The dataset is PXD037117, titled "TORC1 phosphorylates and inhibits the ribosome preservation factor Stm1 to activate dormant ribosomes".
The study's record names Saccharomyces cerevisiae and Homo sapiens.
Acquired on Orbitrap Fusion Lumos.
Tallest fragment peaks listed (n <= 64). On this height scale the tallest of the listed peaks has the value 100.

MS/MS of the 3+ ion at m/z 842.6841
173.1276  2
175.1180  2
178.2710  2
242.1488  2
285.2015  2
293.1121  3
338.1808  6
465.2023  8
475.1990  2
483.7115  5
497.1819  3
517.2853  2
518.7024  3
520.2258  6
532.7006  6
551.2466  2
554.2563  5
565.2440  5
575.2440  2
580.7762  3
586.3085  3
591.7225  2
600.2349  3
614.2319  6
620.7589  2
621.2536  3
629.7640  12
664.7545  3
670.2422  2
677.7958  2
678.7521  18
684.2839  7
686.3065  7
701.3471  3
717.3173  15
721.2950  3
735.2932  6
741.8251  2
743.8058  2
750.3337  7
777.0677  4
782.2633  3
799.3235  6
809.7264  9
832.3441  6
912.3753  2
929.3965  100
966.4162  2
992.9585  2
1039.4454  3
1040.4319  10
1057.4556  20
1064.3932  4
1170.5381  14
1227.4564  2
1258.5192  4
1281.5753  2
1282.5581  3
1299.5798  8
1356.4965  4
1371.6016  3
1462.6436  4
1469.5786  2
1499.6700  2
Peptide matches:
* KRS(+79.97)YS(+79.97)PNAYEIQPDYSEYR | high
PTMs: phosphorylation on S3 and phosphorylation on S5
Calculated mass: 2525.0302 Da
Mass error: +0.1 ppm
Intensity explained: 86%
Precursor neutral mass: 2525.030 Da
Fragment ions:
175.12	y1
242.15	internal-IQ
285.20	b2
293.11	internal-YE
338.18	y2
465.20	y7^2
483.71	b8-H3PO4^2
497.18	b7^2
517.29	b4-H3PO4
520.23	y8-H2O^2
532.70	b8^2
554.26	y4
565.24	b9-H3PO4^2
575.24	internal-PNAYE
614.23	b9^2
629.76	b10-H3PO4^2
670.24	b10-NH3^2
678.75	b10^2
684.28	b5-H3PO4
686.31	b11-H3PO4^2
717.32	y5
735.29	b11^2
750.33	b12-H3PO4^2
782.26	b5
799.32	b12^2
832.34	y6
912.38	y7-NH3
929.40	y7
966.42	b8-H3PO4
1039.45	y8-H2O
1040.43	y8-NH3
1057.46	y8
1064.39	b8
1170.54	y9
1227.46	b9
1258.52	b10-H3PO4
1281.58	y10-H2O
1282.56	y10-NH3
1299.58	y10
1356.50	b10
1371.60	b11-H3PO4
1462.64	y11
1469.58	b11
1499.67	b12-H3PO4